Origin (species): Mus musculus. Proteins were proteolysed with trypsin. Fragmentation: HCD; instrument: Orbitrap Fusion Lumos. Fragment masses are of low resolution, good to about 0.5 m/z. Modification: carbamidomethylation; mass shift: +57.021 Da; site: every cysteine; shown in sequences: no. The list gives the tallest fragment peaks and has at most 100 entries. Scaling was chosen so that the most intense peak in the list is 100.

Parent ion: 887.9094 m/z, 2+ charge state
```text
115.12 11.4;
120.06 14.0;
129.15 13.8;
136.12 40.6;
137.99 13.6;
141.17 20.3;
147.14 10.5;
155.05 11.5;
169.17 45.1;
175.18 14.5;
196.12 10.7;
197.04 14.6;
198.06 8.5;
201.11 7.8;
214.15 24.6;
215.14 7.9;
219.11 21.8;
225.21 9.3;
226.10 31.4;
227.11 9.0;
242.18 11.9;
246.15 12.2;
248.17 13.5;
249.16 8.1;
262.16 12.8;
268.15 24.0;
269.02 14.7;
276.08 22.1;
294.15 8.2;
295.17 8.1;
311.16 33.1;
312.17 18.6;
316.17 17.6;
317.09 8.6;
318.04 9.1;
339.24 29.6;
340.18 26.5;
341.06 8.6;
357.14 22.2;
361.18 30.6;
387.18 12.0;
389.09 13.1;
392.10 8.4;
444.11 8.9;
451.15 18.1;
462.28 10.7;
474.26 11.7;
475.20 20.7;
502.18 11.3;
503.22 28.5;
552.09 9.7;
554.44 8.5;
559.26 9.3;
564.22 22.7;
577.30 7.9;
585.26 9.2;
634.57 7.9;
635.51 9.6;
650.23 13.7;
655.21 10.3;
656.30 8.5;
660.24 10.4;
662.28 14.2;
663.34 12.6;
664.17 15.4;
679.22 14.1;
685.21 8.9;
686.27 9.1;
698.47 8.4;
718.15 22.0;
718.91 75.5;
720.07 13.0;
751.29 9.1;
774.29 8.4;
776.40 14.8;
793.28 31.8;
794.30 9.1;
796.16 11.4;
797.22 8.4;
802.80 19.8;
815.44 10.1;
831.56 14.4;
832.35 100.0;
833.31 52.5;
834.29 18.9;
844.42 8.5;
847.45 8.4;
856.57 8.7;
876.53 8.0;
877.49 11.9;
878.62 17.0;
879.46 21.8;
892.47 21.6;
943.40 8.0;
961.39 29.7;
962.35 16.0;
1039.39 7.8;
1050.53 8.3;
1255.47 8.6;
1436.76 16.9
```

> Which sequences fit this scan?
QLDYFFEPASAMEAR
Probability: 0.99

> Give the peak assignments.
120.06 = F immonium, 136.12 = Y immonium, 175.18 = y1+, 214.15 = a2+, 225.21 = b2-NH3+, 242.18 = b2+, 246.15 = y2+, 339.24 = b3-H2O+, 357.14 = b3+, 502.18 = b4-H2O+, 503.22 = b4-NH3+, 559.26 = y5-H2O+, 577.30 = y5+, 650.23 = b5-NH3+, 664.17 = y6+, 832.35 = y8+, 833.31 = y8+ M+1, 961.39 = y9+, 962.35 = y9+ M+1, 1255.47 = y11+